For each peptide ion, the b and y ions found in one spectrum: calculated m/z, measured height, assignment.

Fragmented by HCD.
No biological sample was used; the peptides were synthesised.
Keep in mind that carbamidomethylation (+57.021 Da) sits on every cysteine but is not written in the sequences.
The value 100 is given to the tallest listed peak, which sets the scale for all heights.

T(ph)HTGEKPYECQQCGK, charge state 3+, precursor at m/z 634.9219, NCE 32
(147.113,15) y1
(204.134,20) y2
(319.080,8) b2
(364.165,31) y3
(390.660,7) y6(2+)
(492.223,16) y4
(585.239,58) y9(2+)
(620.282,14) y5
(649.287,17) y10(2+)
(742.319,25) y12(2+)
(780.313,49) y6
(792.843,100) y13(2+)
(861.372,10) y14(2+)
(909.355,43) y7
(1072.419,19) y8
(1169.471,51) y9

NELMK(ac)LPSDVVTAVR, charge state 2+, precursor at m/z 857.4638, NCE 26
(175.119,2) y1
(244.093,8) b2
(274.187,1) y2
(357.177,19) b3
(446.272,2) y4
(488.217,6) b4
(545.341,1) y5
(644.409,3) y6
(658.323,14) b5
(679.379,2) y12(2+)
(735.921,3) y13(2+)
(771.407,13) b6
(846.468,2) y8
(943.521,100) y9
(1056.605,31) y10
(1226.710,17) y11
(1357.751,11) y12
(1470.835,2) y13

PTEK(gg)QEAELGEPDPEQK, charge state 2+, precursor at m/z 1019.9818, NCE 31
(147.113,3) y1
(199.108,3) b2
(275.171,12) y2
(328.150,4) b3
(404.214,2) y3
(501.267,100) y4
(570.288,15) b4
(616.294,2) y5
(698.347,13) b5
(712.339,1) b12(2+)
(713.346,51) y6
(827.389,12) b6
(842.389,5) y7
(856.410,3) y14(2+)
(898.427,9) b7
(899.411,29) y8
(920.932,3) y15(2+)
(971.455,2) y16(2+)
(1012.495,19) y9
(1027.469,12) b8
(1140.553,15) b9
(1141.537,14) y10
(1197.575,4) b10
(1212.574,14) y11
(1326.617,15) b11
(1341.617,9) y12
(1469.675,5) y13
(1538.697,6) b13
(1711.813,1) y14

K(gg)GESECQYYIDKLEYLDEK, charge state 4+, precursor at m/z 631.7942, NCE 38
(147.113,66) y1
(276.155,84) y2
(300.167,26) b2
(323.146,15) b5(2+)
(391.182,52) y3
(403.161,8) b6(2+)
(429.209,58) b3
(504.266,47) y4
(516.241,39) b4
(519.279,23) y8(2+)
(576.793,20) y9(2+)
(633.335,38) y10(2+)
(645.284,100) b5
(667.330,63) y5
(714.866,39) y11(2+)
(796.372,78) y6
(805.315,27) b6
(909.456,62) y7
(933.373,20) b7
(1037.551,25) y8
(1152.578,68) y9
(1265.662,21) y10
(1428.726,9) y11

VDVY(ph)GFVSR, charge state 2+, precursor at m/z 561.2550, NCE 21
(175.119,4) y1
(215.103,24) b2
(262.151,17) y2
(314.171,15) b3
(361.219,10) y3
(454.207,100) y7(2+)
(508.288,4) y4
(511.721,39) y8(2+)
(557.201,14) b4
(565.309,29) y5
(761.291,6) b6
(808.339,51) y6
(860.359,7) b7
(907.407,30) y7
(1022.434,18) y8

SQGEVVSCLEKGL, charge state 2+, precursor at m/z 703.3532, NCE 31
(132.102,2) y1
(189.123,5) y2
(216.098,100) b2
(273.119,24) b3
(317.218,41) y3
(402.162,29) b4
(446.261,18) y4
(501.230,18) b5
(559.345,10) y5
(600.299,8) b6
(637.806,1) b12(2+)
(687.331,1) b7
(719.376,15) y6
(806.408,61) y7
(847.361,2) b8
(905.476,51) y8
(960.445,2) b9
(1004.544,32) y9
(1089.488,2) b10
(1133.587,8) y10
(1190.609,69) y11

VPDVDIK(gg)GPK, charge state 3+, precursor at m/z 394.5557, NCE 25
(147.113,4) y1
(197.128,4) b2
(244.166,11) y2
(272.166,2) y4(2+)
(301.187,44) y3
(312.155,11) b3
(328.708,3) y5(2+)
(386.222,1) y6(2+)
(411.224,3) b4
(435.756,2) y7(2+)
(441.240,1) b7(2+)
(493.269,3) y8(2+)
(518.277,1) b9(2+)
(526.251,19) b5
(541.796,100) y9(2+)
(543.325,23) y4
(639.335,4) b6
(771.436,19) y6
(870.504,13) y7
(985.531,12) y8

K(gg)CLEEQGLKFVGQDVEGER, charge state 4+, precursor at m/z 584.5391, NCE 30
(175.119,10) y1
(295.151,4) y5(2+)
(304.162,2) y2
(361.183,46) y3
(387.676,2) b5(2+)
(403.176,7) b2
(451.705,3) b6(2+)
(480.216,2) b7(2+)
(490.226,100) y4
(516.260,9) b3
(589.294,23) y5
(632.320,4) y11(2+)
(645.302,15) b4
(674.340,14) b10(2+)
(688.862,3) y12(2+)
(704.321,30) y6
(717.373,7) y13(2+)
(723.874,24) b11(2+)
(752.385,14) b12(2+)
(774.345,10) b5
(816.414,6) b13(2+)
(873.928,48) b14(2+)
(889.401,3) y8
(902.404,4) b6
(959.425,4) b7
(988.469,3) y9
(1072.509,9) b8
(1200.604,2) b9

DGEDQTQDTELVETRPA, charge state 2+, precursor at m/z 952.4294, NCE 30
(173.056,7) b2
(187.108,14) y2
(302.098,21) b3
(343.209,18) y3
(417.125,22) b4
(444.257,46) y4
(545.184,14) b5
(573.299,100) y5
(646.231,14) b6
(672.367,46) y6
(774.290,4) b7
(785.452,36) y7
(889.317,4) b8
(914.494,23) y8
(990.365,3) b9
(1015.542,34) y9
(1119.407,4) b10
(1130.569,49) y10
(1232.491,3) b11
(1258.627,41) y11
(1331.560,2) b12
(1359.675,43) y12
(1487.734,4) y13
(1602.761,3) y14

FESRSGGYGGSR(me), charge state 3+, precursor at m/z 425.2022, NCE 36
(189.135,14) y1
(276.167,8) y2
(277.118,4) b2
(333.188,6) y3
(390.210,33) y4
(455.728,4) y9(2+)
(499.244,100) y10(2+)
(520.251,1) b4
(553.273,5) y5
(563.765,72) y11(2+)
(610.294,6) y6
(667.316,11) y7
(721.326,10) b7
(754.348,20) y8

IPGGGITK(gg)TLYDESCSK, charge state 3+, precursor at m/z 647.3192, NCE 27
(147.113,4) y1
(211.144,9) b2
(234.145,6) y2
(268.166,1) b3
(325.187,1) b4
(382.208,20) b5
(394.175,8) y3
(419.743,2) b8(2+)
(444.674,7) y7(2+)
(470.267,15) b9(2+)
(481.208,17) y4
(495.293,12) b6
(501.216,2) y8(2+)
(526.809,5) b10(2+)
(596.340,6) b7
(608.340,2) b11(2+)
(610.250,20) y5
(665.854,1) b12(2+)
(672.809,4) y10(2+)
(723.332,7) y11(2+)
(725.277,54) y6
(730.375,1) b13(2+)
(779.875,3) y12(2+)
(808.385,8) y13(2+)
(836.896,5) y14(2+)
(838.478,7) b8
(865.407,19) y15(2+)
(888.340,100) y7
(913.933,36) y16(2+)
(939.526,9) b9
(1001.424,25) y8
(1102.472,18) y9
(1344.610,2) y10
(1445.658,3) y11

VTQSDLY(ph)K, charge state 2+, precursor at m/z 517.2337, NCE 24
(147.113,3) y1
(201.123,58) b2
(329.182,4) b3
(390.142,15) y2
(416.214,4) b4
(417.176,55) y6(2+)
(467.700,70) y7(2+)
(503.227,14) y3
(531.241,3) b5
(618.253,24) y4
(705.286,100) y5
(833.344,39) y6
(934.392,53) y7

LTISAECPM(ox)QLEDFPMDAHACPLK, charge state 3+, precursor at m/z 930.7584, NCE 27
(147.113,4) y1
(215.139,38) b2
(357.250,19) y3
(398.710,2) y7(2+)
(415.255,11) b4
(486.292,5) b5
(517.280,13) y4
(570.270,7) y10(2+)
(588.317,10) y5
(615.335,7) b6
(643.805,6) y11(2+)
(701.318,3) y12(2+)
(725.376,12) y6
(765.839,5) y13(2+)
(775.365,8) b7
(796.413,13) y7
(822.381,8) y14(2+)
(886.411,7) y15(2+)
(911.440,7) y8
(959.928,3) y16(2+)
(1008.455,100) y17(2+)
(1088.470,43) y18(2+)
(1139.534,23) y10
(1152.991,21) y19(2+)
(1188.510,17) y20(2+)
(1232.026,44) y21(2+)
(1286.602,8) y11
(1288.568,11) y22(2+)
(1339.092,3) y23(2+)
(1401.629,4) y12
(1530.672,5) y13
(1643.756,3) y14